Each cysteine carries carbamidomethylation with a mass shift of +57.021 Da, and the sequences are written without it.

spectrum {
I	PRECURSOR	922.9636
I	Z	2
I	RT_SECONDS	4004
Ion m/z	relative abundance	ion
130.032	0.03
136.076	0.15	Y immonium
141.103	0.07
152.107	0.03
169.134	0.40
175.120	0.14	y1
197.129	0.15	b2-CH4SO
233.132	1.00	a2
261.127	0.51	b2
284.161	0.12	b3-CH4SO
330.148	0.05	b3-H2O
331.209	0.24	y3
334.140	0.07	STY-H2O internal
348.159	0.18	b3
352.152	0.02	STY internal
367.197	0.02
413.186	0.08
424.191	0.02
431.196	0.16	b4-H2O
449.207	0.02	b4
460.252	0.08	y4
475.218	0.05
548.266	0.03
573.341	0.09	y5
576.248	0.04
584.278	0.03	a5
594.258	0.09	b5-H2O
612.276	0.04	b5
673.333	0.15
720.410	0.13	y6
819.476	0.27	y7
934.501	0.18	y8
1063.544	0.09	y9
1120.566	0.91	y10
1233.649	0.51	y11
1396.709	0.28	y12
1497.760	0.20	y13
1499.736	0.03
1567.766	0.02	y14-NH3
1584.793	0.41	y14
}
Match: M[Oxidation]ISTYLGEDVFLEGVR
How sure: 99%
Mods: oxidation on M1 | Precursor mass error: +5.4 ppm | Share of listed intensity explained: 87% | Bonds covered: 13 of 15 | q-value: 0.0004 | Source protein: Aminopeptidase (SMACR_00380, A0A8S8ZP02) | Position in protein: 508-523 | Order not fixed by the main ion series: M1-I2, G14-V15

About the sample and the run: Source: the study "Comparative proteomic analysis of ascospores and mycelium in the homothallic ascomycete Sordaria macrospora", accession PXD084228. Organism of origin: Sordaria macrospora. Recorded for this sample: genotype: wild type; medium: SWG medium. For digestion, trypsin was used. Instrument = Q Exactive HF; fragmentation = HCD.